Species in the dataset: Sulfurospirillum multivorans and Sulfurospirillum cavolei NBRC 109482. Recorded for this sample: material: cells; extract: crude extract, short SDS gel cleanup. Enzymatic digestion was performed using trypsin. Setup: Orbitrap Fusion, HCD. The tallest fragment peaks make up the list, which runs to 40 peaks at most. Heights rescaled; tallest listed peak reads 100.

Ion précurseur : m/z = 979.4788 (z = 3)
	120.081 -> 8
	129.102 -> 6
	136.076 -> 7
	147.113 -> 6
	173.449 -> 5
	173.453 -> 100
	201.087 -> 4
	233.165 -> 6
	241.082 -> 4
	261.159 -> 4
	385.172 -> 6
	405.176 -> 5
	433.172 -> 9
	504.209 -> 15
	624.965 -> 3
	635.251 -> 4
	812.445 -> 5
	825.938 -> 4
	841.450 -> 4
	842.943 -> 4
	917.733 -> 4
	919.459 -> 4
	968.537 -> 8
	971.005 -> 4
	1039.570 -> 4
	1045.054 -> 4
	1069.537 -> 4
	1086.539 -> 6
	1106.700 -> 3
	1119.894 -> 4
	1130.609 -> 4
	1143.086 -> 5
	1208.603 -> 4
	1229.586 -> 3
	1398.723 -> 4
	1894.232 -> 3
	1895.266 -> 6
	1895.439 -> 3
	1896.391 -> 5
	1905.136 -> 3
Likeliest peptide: QTGYAMLSSGSVQEVMDLAGVAHLC[Carbamidomethyl]AIK, probability 90%
Protein: Pyruvate-ferredoxin/flavodoxin oxidoreductase (por, A0AA86AQI5) | Measured neutral mass: 2935.415 Da
Assignments: 504.209 b5-NH3, 433.172 b4-NH3, 968.537 y9, 136.076 immonium Y, 1086.539 y21++, 147.113 y1, 129.102 y1-H2O, 1143.086 y22++, 812.445 y7, 1208.603 y23++, 1398.723 y13, 971.005 y18++, 635.251 b6-NH3, 1039.570 y10